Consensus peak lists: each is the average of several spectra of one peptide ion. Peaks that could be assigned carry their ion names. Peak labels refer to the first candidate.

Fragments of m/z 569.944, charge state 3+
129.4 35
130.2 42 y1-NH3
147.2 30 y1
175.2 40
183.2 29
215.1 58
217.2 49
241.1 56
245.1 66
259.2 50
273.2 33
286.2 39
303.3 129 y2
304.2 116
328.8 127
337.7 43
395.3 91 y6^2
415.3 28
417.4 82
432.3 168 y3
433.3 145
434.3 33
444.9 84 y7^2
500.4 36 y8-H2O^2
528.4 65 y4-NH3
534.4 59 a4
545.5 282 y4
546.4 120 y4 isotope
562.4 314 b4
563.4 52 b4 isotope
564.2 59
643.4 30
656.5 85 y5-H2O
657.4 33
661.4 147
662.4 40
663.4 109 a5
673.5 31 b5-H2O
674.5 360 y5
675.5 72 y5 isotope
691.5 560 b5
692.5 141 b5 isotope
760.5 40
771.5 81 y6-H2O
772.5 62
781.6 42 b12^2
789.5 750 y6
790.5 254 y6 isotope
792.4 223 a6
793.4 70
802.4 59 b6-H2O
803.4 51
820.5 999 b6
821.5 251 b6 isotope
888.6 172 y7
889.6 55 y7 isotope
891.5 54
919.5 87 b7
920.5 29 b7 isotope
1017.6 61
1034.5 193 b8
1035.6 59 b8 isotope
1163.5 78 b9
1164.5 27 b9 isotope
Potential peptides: {"RFEEEEVDELERK": "99%"}
Modified residues: none; Calculated monoisotopic mass: 1706.8111 Da; Bond coverage: 9 of 12; Order taken from the database: R1-E4

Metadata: Sample species: Zea mays. Which fragmentation method? HCD. MS2 resolution: low (0.5 m/z tolerance).